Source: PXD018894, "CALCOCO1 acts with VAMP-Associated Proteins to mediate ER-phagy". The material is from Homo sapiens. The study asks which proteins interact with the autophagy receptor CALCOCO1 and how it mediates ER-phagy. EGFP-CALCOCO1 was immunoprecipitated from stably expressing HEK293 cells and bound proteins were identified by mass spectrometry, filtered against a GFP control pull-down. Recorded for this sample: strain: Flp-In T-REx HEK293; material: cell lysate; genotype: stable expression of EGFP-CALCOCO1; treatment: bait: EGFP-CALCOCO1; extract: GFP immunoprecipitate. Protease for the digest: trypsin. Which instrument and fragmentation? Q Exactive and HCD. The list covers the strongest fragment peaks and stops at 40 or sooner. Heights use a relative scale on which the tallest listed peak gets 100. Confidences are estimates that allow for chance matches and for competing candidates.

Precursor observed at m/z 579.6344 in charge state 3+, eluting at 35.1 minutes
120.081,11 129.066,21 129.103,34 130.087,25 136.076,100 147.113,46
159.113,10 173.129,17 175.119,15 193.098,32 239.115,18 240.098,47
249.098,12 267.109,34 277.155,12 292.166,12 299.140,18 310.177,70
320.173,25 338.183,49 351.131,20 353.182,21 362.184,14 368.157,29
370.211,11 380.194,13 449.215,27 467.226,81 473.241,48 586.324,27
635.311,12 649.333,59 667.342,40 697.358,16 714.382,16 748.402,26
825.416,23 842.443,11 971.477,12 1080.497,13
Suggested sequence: SIHELSVEQQLYYK (very strong)
Mods: none
Molecular formula: C79H121N19O25
Mass error: +1.9 ppm
Matched intensity: 76%
Protein match: Transcription initiation factor TFIID subunit 6 (TAF6, P49848)
Protein positions: 212-225
Taxon: Homo sapiens
Neutral mass: 1735.881 Da
Residues the ladder does not order: S1-H3, L5-S6
Interpreted peaks:
imm. Y	136.076
b(4)	467.226
y(2)	310.177
b(6)-H2O	649.333
b(3)	338.183
y(3)	473.241
y(1)	147.113
b(6)	667.342
int. HE	267.109
y(1)-H2O	129.103
y(4)	586.324
b(4)-H2O	449.215
b(7)-H2O	748.402
y(1)-NH3	130.087
b(3)-H2O	320.173
int. HE-CO	239.115
a(2)	173.129
y(5)	714.382
y(5)-NH3	697.358
int. IHE-H2O	362.184
int. IHE	380.194
y(7)	971.477
int. HE-H2O	249.098
y(2)-H2O	292.166
int. LY	277.155
y(6)	842.443
int. QQL	370.211